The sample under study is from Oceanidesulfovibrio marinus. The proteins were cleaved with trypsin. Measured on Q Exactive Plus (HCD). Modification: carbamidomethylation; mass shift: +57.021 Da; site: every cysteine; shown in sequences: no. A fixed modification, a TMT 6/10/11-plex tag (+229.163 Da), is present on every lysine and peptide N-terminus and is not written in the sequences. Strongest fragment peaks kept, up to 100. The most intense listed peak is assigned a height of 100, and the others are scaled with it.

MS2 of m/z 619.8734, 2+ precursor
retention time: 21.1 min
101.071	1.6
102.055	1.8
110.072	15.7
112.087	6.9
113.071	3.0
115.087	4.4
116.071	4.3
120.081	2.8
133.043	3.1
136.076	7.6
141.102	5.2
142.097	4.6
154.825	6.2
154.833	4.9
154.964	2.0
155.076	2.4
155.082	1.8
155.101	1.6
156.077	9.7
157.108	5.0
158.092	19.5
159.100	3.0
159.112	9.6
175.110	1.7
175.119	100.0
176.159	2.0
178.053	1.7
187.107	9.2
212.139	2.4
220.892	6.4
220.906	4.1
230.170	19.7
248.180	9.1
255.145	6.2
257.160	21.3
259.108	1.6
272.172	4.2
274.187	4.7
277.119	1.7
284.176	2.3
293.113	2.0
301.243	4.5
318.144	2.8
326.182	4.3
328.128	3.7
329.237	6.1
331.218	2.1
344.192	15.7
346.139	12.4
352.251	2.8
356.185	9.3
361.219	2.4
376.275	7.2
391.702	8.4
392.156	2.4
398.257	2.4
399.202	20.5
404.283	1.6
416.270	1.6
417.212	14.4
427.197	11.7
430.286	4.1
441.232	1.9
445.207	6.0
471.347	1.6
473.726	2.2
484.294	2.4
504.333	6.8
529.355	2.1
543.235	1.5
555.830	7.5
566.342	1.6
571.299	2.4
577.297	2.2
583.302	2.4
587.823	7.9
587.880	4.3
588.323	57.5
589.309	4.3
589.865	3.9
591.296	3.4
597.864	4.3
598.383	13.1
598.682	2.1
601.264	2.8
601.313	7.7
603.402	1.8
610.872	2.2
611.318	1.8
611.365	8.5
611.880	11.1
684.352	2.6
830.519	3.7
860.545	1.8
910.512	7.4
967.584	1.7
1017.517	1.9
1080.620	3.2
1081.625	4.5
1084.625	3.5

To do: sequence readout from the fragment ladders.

Precursor at m/z 619.8734 and 2+, hence neutral mass 1237.732 Da.

y ladder, read from the C-terminal end, beginning with water plus a proton (19.018):
y1 175.119: +156.101 = R
y2 272.172: +97.053 = P
y(n) 910.512: +638.340 = residues left unassigned
From the end of the y ladder to the whole peptide (MH+): 328.23 = V with the terminal +229.16

b ions in order from the N-terminus, measured from a proton (1.007):
b1 329.237: +328.230 = V with the terminal +229.16
b2 416.270: +87.033 = S
b3 529.355: +113.085 = L/I
b(n) 830.519: +301.164 = residues left unassigned
b(n) 967.584: +137.065 = H
Gap from the last b ion to MH+ - H2O: 253.14 = a gap (could be P + R, in either order)

So far the sequence reads VSL(301.164 Da)HPR, with masses in place of the unread parts. L stands for leucine or isoleucine, which have the same mass.

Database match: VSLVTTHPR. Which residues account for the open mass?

The gap of 301.164 is VTT, calculated 301.164.
The whole peptide comes to 1237.735 Da, against 1237.732 measured.

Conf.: very high
Ions assigned: 175.119 is y1; 230.170 is intact tag; 158.092 is y1-NH3; 110.072 is H immonium; 611.365 is prec-NH3 2+; 910.512 is y8; 112.087 is R-NH3 immonium; 255.145 is y2-NH3; 329.237 is b1; 157.108 is y1-H2O; 301.243 is a1; 272.172 is y2; 830.519 is b6; 398.257 is b2-H2O; 484.294 is b7 2+; 610.872 is prec-H2O 2+; 529.355 is b3; 967.584 is b7; 416.270 is b2